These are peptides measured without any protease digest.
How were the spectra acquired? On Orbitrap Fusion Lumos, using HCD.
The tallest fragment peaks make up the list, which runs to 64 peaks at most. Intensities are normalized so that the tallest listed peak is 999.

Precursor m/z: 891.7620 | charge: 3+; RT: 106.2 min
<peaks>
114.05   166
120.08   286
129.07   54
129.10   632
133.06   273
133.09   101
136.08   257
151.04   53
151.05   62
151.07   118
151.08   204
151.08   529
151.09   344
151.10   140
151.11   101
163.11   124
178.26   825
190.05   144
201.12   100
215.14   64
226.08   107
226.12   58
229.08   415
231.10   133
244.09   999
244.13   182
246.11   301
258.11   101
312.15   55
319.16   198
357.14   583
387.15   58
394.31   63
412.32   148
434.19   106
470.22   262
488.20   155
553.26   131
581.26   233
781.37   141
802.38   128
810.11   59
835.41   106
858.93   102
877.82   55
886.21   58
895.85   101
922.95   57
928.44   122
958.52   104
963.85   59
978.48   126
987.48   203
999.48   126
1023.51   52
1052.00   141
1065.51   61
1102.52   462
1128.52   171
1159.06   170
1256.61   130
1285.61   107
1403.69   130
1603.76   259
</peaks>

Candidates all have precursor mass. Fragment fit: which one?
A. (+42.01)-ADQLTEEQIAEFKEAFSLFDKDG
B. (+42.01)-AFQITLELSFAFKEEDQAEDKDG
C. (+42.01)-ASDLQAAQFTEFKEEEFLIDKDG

The answer is A, (+42.01)-ADQLTEEQIAEFKEAFSLFDKDG. Matched b and y ions per candidate: 21 for A, 4 for B and 4 for C.

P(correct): 99%
Explained peaks: 244.09 -> internal DQ; 357.14 -> b3; 1102.52 -> y19++; 229.08 -> b2; 120.08 -> imm(F); 470.22 -> b4; 1603.76 -> y14; 581.26 -> y5; 151.08 -> y3-H2O++; 987.48 -> y17++; 319.16 -> y3; 244.13 -> internal DK; 1128.52 -> y10; 1159.06 -> y20++; 114.05 -> b1; 488.20 -> internal TEEQ; 1052.00 -> y18++; 781.37 -> y7; 231.10 -> internal TE; 553.26 -> b5-H2O; 1256.61 -> y11; 1403.69 -> y12; 802.38 -> y14++; 999.48 -> y9; 978.48 -> y17-H2O++; 928.44 -> y8; 434.19 -> y4; 858.93 -> y15++; 258.11 -> internal EQ; 201.12 -> internal SL; 215.14 -> internal LT; 387.15 -> internal EEQ; 922.95 -> y16++